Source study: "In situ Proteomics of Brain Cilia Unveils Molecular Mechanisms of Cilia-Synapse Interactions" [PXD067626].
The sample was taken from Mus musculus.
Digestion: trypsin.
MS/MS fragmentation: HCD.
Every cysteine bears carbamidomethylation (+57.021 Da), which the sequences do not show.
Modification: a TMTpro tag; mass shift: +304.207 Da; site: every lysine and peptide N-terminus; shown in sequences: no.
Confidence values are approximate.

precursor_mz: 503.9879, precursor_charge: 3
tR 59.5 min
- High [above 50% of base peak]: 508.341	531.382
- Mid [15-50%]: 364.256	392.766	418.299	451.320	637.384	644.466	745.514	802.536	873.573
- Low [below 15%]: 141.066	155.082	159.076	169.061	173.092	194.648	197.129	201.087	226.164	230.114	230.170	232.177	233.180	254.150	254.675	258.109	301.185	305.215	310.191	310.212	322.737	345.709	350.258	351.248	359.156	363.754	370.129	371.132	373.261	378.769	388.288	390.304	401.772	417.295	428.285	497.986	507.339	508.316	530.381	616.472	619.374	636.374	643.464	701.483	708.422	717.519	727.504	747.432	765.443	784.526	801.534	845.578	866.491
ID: LILTGAEGK
Confidence: 99%
Mods: only the fixed ones | Molecular formula: C56[13C]14H122N12[15N]4O19 | Theoretical neutral mass: 1508.9423 Da | Bond coverage: 8 of 8 | Observed mass: 1508.942 Da | Order not fixed by the main ion series: none
Interpreted peaks:
| m/z | ion |
|---|---|
| 451.320 | y1+ |
| 226.164 | y1++ |
| 508.341 | y2+ |
| 254.675 | y2++ |
| 637.384 | y3+ |
| 708.422 | y4+ |
| 765.443 | y5+ |
| 866.491 | y6+ |
| 418.299 | b1+ |
| 531.382 | b2+ |
| 644.466 | b3+ |
| 745.514 | b4+ |
| 802.536 | b5+ |
| 873.573 | b6+ |
| 619.374 | y3-H2O+ |
| 310.191 | y3-H2O++ |
| 345.709 | y4-H2O++ |
| 747.432 | y5-H2O+ |
| 727.504 | b4-H2O+ |
| 784.526 | b5-H2O+ |
| 390.304 | a1+ |
| 616.472 | a3+ |
| 717.519 | a4+ |
| 845.578 | a6+ |
| 497.986 | prec-H2O+++ |
| 141.066 | int TG-H2O |
| 159.076 | int TG |
| 173.092 | int AE-CO |
| 201.087 | int AE |
| 230.114 | int TGA |
| 258.109 | int GAE |
| 359.156 | int TGAE |
| 305.215 | cleaved tag |